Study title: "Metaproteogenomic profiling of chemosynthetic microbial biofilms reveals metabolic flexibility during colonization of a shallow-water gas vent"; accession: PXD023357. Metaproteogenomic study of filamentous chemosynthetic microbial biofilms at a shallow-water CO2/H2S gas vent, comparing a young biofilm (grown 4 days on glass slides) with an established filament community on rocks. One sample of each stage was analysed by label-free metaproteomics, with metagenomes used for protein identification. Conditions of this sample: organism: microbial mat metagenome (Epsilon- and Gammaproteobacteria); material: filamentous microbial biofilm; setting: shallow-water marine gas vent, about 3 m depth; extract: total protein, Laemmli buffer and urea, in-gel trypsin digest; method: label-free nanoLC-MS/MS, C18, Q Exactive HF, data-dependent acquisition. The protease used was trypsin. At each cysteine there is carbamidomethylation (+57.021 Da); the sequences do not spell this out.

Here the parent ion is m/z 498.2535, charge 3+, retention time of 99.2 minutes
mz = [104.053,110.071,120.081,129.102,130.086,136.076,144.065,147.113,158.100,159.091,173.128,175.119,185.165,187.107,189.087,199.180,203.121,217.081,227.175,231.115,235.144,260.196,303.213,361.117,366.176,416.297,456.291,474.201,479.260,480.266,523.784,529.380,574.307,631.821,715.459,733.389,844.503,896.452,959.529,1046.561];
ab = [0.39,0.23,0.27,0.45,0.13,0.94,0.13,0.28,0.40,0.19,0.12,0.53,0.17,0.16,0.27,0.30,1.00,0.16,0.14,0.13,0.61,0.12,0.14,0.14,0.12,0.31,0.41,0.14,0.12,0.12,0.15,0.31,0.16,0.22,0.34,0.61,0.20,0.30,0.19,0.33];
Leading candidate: MVDTSDEWILKR
Chance of being right: 99%
Precursor mass error: -0.3 ppm | Intensity explained: 49% | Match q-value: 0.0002 | Precursor neutral mass: 1491.739 Da
Peaks accounted for: y1 at 175.119, y2 at 303.213, y3 at 416.297, y4 at 529.380, y5 at 715.459, y6 at 844.503, y7 at 959.529, y7++ at 480.266, y8 at 1046.561, y8++ at 523.784, y9++ at 574.307, y10++ at 631.821, b2 at 231.115, a2 at 203.121, internal TS at 189.087, internal IL-CO at 199.180, internal DT at 217.081, internal IL at 227.175, imm(M) at 104.053, imm(W) at 159.091